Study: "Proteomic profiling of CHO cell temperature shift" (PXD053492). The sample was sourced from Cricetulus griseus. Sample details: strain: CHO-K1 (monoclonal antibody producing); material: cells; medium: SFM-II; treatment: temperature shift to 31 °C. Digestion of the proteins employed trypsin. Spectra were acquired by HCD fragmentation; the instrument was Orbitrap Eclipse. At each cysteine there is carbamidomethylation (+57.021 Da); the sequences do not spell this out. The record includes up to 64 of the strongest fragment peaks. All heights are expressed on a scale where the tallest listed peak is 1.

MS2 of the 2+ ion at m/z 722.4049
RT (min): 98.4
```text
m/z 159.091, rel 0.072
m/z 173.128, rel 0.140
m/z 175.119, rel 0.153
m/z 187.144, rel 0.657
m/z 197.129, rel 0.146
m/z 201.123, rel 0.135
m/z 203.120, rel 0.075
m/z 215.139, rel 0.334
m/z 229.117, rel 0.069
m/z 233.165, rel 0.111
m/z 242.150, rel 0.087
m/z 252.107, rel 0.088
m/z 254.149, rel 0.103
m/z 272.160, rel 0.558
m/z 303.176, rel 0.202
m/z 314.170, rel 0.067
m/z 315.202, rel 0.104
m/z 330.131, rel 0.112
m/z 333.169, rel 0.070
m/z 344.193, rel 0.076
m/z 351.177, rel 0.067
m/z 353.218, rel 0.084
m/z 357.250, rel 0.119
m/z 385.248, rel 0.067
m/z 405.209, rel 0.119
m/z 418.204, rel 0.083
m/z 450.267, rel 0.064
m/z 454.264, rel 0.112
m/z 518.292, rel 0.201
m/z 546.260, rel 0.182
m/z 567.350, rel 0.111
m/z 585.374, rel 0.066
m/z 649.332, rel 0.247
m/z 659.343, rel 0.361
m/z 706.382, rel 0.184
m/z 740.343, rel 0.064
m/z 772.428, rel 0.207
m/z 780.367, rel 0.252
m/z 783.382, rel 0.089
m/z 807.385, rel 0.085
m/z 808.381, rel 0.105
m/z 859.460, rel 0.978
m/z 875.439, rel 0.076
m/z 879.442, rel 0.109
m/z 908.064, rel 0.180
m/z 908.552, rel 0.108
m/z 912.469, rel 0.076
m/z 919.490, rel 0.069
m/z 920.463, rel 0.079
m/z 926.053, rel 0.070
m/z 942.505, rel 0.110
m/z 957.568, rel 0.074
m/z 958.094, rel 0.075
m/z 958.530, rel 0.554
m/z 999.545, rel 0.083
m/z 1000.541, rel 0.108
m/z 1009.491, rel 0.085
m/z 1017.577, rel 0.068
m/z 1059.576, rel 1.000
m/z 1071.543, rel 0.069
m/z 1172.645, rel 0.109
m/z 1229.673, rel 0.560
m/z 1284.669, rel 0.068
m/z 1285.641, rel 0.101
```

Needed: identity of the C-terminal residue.
R (arginine).

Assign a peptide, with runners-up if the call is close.
1) TLGLTVSLIQDAGR (0.90)

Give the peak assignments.
internal TV-CO	173.128
y1	175.119
a2	187.144
b2-H2O	197.129
internal TV	201.123
b2	215.139
internal IQ	242.150
b3-H2O	254.149
b3	272.160
y3	303.176
a4	357.250
b4	385.248
y4	418.204
y5	546.260
b6-H2O	567.350
y6	659.343
y7	772.428
y8	859.460
y9	958.530
y10	1059.576
y11	1172.645
y12	1229.673
Probably mixed in: KLPVFPTQDEEVMMLTER [z=3] - y3 405.209, y4 518.292, b5 585.374, y5 649.332, y6 780.367, y7 879.442